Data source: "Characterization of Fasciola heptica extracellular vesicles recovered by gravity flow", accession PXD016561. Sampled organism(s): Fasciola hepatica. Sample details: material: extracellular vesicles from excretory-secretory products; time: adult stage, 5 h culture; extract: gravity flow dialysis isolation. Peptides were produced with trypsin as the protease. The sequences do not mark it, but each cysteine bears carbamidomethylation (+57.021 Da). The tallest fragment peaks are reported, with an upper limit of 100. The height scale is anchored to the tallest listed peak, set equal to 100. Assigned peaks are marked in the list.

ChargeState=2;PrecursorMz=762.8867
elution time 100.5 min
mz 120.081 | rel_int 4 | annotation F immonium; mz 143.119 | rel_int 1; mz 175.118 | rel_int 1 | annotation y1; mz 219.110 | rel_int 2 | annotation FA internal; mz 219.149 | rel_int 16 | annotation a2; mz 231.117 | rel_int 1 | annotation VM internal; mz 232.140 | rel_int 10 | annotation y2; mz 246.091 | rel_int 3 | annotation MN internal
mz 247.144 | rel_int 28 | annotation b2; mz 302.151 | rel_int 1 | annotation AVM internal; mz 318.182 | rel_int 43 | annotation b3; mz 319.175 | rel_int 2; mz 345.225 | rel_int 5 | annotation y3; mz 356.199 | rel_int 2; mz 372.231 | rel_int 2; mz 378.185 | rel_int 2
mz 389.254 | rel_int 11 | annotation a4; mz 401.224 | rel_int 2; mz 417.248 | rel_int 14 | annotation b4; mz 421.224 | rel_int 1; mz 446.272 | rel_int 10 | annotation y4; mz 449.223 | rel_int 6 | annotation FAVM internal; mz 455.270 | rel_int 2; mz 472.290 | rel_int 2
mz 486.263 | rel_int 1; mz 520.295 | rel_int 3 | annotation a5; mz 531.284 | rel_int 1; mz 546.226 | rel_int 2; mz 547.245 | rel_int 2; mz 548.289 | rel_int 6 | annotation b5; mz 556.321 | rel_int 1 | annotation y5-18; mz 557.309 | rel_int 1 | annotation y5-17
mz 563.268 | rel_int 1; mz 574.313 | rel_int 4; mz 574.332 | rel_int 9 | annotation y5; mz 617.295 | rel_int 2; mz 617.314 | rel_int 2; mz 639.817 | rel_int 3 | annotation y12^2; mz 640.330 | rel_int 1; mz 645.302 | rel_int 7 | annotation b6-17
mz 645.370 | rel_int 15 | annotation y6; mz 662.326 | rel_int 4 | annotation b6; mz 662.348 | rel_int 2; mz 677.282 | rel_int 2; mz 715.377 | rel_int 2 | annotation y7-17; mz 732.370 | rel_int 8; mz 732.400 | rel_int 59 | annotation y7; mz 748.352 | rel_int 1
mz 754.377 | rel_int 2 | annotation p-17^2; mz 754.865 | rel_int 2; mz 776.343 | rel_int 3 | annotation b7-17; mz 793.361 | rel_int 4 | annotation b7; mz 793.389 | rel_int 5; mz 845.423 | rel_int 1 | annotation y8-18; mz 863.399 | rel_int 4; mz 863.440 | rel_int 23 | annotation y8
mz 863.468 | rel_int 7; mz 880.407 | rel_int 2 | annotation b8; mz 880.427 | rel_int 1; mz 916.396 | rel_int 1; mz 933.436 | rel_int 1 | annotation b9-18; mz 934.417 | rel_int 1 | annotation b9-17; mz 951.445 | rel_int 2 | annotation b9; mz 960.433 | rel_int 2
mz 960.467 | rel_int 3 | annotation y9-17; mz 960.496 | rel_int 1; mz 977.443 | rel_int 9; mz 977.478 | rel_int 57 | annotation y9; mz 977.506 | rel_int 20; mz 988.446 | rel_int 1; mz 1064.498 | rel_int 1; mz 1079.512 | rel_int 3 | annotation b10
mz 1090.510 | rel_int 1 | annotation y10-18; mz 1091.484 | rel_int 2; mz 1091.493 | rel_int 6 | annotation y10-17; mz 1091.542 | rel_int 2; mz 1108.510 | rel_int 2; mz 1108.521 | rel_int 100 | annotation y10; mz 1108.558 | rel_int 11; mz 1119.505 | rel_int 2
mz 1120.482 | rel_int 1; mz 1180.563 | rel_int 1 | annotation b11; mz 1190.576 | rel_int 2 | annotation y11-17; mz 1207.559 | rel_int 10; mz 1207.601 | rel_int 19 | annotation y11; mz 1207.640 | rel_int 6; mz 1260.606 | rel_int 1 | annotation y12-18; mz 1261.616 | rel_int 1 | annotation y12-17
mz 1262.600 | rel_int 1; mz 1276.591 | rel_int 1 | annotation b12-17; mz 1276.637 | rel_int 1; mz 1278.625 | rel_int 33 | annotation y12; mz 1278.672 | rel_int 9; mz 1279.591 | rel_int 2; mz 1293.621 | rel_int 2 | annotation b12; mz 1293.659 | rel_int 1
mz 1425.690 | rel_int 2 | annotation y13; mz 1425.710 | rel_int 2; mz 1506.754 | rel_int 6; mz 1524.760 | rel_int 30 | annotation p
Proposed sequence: VFAVMNMSAQTLGR (99%)
Elemental formula: C65H109N19O19S2; Error: -0.0 ppm; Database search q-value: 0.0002; Protein match: Multidrug resistance protein 2 (D915_007347, A0A4E0RJS6)